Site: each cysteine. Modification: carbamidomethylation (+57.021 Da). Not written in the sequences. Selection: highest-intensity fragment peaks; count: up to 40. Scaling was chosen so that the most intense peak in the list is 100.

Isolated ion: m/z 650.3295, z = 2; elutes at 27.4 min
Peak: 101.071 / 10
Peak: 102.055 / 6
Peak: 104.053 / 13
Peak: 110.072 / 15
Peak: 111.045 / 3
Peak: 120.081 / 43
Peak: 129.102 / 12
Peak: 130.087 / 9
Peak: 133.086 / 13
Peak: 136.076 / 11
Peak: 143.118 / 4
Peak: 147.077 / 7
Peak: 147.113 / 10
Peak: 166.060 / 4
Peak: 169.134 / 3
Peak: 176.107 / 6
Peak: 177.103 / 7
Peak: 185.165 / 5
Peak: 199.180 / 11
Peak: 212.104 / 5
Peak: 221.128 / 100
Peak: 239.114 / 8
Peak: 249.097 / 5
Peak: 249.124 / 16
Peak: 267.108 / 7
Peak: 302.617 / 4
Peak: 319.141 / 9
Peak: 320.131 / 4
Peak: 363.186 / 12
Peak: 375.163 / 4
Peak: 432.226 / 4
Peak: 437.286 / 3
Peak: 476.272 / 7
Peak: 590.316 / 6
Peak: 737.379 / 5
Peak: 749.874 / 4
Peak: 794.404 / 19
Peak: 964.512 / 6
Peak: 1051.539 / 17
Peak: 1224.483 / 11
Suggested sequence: TFSGIGFNLTDK (99%)
Mods: none; Monoisotopic mass: 1298.6507 Da; Error: -4.8 ppm; Matched intensity: 62%; Cleavages seen: 8 of 11; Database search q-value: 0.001; Precursor neutral mass: 1298.644 Da
Identified fragments: a2 at 221.128, imm. F at 120.081, y7 at 794.404, y10 at 1051.539, b2 at 249.124, y1-H2O at 129.102, y3 at 363.186, y1 at 147.113, y1-NH3 at 130.087, internal GFN at 319.141, y4 at 476.272, y5 at 590.316, y9 at 964.512, y6 at 737.379, internal IGFN at 432.226, b4-H2O at 375.163

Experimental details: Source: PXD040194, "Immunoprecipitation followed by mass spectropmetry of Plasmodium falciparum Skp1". The sample originates from Plasmodium falciparum 3D7. The digesting enzyme was trypsin. Fragmentation: HCD; instrument: Q Exactive HF.